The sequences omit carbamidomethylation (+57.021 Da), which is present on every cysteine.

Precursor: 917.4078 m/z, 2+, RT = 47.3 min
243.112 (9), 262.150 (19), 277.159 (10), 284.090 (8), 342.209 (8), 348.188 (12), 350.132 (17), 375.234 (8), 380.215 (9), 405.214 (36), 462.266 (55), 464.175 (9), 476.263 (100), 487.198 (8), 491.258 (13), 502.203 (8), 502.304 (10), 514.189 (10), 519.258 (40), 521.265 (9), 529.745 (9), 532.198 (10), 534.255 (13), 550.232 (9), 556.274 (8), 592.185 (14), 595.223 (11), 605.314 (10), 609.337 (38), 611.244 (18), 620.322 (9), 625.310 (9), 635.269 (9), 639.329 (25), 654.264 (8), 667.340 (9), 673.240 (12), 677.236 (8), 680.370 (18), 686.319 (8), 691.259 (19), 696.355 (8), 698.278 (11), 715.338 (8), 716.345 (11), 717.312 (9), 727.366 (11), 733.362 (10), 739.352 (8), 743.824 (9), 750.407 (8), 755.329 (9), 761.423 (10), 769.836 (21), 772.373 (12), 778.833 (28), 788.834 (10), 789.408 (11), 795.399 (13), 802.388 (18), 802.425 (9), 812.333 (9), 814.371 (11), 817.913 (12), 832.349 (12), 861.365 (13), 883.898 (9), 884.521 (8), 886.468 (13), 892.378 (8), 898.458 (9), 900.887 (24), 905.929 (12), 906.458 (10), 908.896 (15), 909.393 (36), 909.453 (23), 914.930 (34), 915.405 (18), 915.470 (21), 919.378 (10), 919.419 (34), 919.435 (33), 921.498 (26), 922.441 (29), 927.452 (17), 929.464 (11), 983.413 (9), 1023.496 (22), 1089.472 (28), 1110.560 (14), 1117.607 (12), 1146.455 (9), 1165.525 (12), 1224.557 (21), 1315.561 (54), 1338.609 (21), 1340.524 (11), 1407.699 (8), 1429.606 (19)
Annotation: {"476.263": "y4", "639.329": "y5", "1089.472": "y9", "1315.561": "y11", "1429.606": "y12", "277.159": "b2", "405.214": "b3", "519.258": "b4", "908.896": "precursor-NH3++"}
Peptide: LYQNPEGDDYYPFGR (confident)
Modifications: none
Molecular formula: C84H112N20O27
Monoisotopic mass: 1832.8006 Da
Share of listed intensity explained: 20%
Measured neutral mass: 1832.801 Da
Residues the ladder does not order: L1-Y2, P5-E6, G7-Y10, P12-R15

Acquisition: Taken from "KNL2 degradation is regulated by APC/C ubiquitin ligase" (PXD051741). The specimen is from Arabidopsis thaliana. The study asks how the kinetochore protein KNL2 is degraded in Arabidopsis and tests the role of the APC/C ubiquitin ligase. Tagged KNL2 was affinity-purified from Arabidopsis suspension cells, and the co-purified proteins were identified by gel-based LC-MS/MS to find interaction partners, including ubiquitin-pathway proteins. Recorded for this sample: extract: IgG bead affinity purification, in-gel tryptic digest. Enzyme: trypsin. Which instrument? maXis.